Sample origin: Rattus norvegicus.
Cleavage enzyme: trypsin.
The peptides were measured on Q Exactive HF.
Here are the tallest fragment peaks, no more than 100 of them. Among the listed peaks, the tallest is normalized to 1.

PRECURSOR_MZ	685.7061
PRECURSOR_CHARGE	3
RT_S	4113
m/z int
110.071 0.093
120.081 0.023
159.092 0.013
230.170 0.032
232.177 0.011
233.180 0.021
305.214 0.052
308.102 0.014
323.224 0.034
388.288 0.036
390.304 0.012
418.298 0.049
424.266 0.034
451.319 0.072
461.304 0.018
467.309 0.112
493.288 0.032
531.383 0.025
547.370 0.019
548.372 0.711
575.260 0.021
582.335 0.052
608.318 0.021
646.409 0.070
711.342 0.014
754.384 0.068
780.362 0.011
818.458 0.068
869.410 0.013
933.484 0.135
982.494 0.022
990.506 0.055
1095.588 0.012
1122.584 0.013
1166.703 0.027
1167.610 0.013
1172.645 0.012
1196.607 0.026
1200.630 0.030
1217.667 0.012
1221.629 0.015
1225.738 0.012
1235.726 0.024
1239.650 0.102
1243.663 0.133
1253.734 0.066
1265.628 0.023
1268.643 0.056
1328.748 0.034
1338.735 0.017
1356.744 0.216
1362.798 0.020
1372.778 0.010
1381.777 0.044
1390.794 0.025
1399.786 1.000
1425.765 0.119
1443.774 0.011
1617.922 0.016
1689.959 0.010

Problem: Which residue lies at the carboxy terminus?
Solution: K (lysine).

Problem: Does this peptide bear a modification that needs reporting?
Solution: Yes. To report: a TMTpro tag on the N-terminus, trioxidation on C11 and a TMTpro tag on K13.

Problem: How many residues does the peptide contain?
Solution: Number of residues: 13.

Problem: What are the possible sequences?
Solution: [TMTpro]-LLDGDDGPLRC[Trioxidation]PK[TMTpro] (prob. 90%)

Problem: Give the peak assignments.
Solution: 305.214 -> intact tag, 390.304 -> a(1), 418.298 -> b(1), 424.266 -> int GPLR, 451.319 -> y(1), 531.383 -> b(2), 548.372 -> y(2), 646.409 -> b(3), 818.458 -> b(5), 933.484 -> b(6), 990.506 -> b(7), 1328.748 -> a(10), 1338.735 -> b(10)-H2O, 1356.744 -> b(10)

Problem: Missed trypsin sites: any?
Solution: Missed cleavages: 1; C-terminal to R10.

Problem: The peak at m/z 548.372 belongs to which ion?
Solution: m/z 548.372, ion y(2), the last 2 residues (PK), charge 1+.